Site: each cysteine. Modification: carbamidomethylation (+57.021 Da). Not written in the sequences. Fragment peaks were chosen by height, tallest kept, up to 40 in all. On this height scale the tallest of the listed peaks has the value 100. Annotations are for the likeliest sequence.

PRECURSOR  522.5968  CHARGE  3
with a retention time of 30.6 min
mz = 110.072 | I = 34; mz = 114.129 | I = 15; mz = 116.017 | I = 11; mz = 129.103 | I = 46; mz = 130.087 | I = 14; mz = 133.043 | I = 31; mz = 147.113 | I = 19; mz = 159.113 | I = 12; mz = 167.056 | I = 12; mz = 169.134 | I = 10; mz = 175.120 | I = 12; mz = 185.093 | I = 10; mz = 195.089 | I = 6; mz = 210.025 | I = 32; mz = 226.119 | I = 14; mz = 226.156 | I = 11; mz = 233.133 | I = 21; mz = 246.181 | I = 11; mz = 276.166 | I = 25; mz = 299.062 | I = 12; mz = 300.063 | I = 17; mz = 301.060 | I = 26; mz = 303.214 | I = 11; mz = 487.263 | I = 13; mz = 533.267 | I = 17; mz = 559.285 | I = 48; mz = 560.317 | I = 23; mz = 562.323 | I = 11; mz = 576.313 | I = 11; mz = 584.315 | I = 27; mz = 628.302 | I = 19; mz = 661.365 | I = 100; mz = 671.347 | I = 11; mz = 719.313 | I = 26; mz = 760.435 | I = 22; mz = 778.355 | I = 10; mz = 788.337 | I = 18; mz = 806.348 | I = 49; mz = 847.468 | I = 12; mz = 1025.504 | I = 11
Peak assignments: 147.11 is y1 +K | 303.21 is y2 +R | 560.32 is y4 +QE | 661.37 is y5 +T | 760.44 is y6 +V | 847.47 is y7 +S | 559.29 is b5 | 719.31 is b6 +C | 806.35 is b7 +S | 129.10 is y1-H2O | 130.09 is y1-NH3 | 788.34 is b7-H2O | 778.36 is a7 | 133.04 is imm C(cam)
Peptide candidates:
1. RLSSDCSVTQERK (0.99)
Bond coverage: 7 of 12

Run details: Sample source (organism): Homo sapiens. The sample: strain: HEK293T; material: cells; method: Q Exactive, data-dependent MS/MS. The proteins had been digested by trypsin. Dissociation method: HCD.